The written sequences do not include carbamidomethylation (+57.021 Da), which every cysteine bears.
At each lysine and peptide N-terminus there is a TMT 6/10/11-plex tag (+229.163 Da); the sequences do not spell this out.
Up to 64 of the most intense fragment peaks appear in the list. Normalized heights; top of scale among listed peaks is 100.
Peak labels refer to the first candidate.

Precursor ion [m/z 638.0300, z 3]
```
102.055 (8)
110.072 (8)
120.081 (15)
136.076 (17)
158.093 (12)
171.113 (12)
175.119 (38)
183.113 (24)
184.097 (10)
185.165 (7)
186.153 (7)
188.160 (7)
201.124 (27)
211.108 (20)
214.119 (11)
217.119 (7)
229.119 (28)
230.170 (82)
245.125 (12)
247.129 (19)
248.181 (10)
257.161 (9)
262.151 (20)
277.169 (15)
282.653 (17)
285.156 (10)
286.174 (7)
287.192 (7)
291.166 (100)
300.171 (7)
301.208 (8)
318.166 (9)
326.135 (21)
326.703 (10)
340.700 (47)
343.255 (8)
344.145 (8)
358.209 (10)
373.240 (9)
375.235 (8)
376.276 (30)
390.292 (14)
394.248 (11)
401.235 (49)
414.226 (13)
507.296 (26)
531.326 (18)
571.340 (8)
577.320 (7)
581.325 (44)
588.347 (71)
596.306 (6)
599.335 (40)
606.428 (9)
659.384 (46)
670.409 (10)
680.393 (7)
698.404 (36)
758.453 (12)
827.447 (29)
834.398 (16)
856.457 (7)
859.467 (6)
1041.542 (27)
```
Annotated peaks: imm(E) at 102.055 | y1-NH3 at 158.093 | internal VA at 171.113 | y1 at 175.119 | internal TV-H2O at 183.113 | internal TV at 201.124 | internal VE-H2O at 211.108 | internal GGV at 214.119 | internal VE at 229.119 | intact tag at 230.170 | y2-NH3 at 245.125 | y5-H2O²⁺ at 257.161 | y2 at 262.151 | internal VAGG at 285.156 | b1 at 287.192 | internal EVD-H2O at 326.135 | internal EVD at 344.145 | y3-NH3 at 358.209 | a2 at 373.240 | y3 at 375.235 | b2 at 401.235 | y5 at 531.326 | a4 at 571.340 | b4-H2O at 581.325 | y6 at 588.347 | b4 at 599.335 | y7 at 659.384 | a5 at 670.409 | b5-H2O at 680.393 | b5 at 698.404 | y8 at 758.453 | b6 at 827.447 | b8 at 1041.542
Top hit: GNPTVEVDLVAGGVLSR
Conf.: firm, 99%
Mods: only the fixed ones
Molecular formula: C80[13C]4H143N22[15N]O27
Calculated monoisotopic mass: 1911.0628 Da
Precursor error: +2.8 ppm
Explained intensity: 62%
Cleavages seen: 13 of 16

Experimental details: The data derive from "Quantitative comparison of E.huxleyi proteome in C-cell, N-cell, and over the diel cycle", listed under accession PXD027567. Species: Emiliania huxleyi. Protease for the digest: trypsin. Acquisition: HCD on Q Exactive HF.